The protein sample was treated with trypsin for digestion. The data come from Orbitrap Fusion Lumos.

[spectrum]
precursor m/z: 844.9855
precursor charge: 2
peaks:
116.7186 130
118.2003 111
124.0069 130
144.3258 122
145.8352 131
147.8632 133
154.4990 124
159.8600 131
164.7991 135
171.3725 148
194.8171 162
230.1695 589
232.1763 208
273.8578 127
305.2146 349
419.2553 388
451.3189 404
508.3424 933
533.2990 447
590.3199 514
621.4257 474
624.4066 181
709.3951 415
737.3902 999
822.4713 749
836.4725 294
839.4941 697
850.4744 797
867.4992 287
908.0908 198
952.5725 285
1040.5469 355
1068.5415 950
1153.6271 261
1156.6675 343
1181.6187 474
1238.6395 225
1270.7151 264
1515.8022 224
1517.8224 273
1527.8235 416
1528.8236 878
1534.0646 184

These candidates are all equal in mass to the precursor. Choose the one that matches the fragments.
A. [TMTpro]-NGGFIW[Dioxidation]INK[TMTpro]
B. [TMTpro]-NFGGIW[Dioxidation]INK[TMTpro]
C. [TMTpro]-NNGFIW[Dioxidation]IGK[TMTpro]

Option C: [TMTpro]-NNGFIW[Dioxidation]IGK[TMTpro]. Count the b and y ions that match: 6 for A, 4 for B and 15 for C.

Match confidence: 90%
Ion assignments: 305.2146 intact tag; 419.2553 b1; 451.3189 y1; 508.3424 y2; 533.2990 b2; 590.3199 b3; 621.4257 y3; 709.3951 a4; 737.3902 b4; 822.4713 y4-NH3; 836.4725 p-NH3++; 839.4941 y4; 850.4744 b5; 952.5725 y5; 1040.5469 a6; 1068.5415 b6; 1153.6271 a7; 1156.6675 y7; 1181.6187 b7; 1238.6395 b8; 1270.7151 y8